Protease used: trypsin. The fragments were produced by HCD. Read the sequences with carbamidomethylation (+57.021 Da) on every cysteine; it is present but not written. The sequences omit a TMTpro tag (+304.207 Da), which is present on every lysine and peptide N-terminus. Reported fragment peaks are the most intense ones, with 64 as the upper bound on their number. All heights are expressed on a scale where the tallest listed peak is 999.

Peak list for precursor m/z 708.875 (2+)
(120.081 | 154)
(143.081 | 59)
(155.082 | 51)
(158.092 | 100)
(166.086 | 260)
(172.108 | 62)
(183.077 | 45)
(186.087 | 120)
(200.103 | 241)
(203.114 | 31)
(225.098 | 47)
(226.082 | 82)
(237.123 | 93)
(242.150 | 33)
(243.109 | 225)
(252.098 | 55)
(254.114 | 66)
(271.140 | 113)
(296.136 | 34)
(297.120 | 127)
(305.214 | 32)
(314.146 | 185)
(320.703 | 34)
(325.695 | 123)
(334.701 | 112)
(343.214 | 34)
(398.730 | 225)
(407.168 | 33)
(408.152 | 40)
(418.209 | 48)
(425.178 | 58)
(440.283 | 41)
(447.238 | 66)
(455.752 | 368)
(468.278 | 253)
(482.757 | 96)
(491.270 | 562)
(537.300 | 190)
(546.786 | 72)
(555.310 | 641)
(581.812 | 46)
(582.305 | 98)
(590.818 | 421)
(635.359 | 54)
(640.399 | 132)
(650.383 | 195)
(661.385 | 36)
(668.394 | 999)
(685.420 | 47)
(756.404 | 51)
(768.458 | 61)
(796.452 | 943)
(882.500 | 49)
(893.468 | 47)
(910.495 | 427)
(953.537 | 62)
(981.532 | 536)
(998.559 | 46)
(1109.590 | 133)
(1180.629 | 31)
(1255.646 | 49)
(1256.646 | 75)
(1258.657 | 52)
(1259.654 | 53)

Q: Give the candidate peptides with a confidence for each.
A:
* YSIQNAQAAF 99%

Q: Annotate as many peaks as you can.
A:
120.081	immonium F
143.081	internal-AA
158.092	internal-NA-CO
166.086	y1
172.108	internal-AQ-CO
186.087	internal-NA
200.103	internal-AQ
237.123	y2
242.150	internal-IQ
243.109	internal-QN
271.140	internal-AQA
305.214	cleaved tag
314.146	internal-QNA
418.209	y4-H2O
440.283	a1
468.278	b1
537.300	b2-H2O
555.310	b2
640.399	a3
650.383	b3-H2O
668.394	b3
768.458	a4
796.452	b4
882.500	a5
893.468	b5-NH3
910.495	b5
953.537	a6
981.532	b6
1109.590	b7
1180.629	b8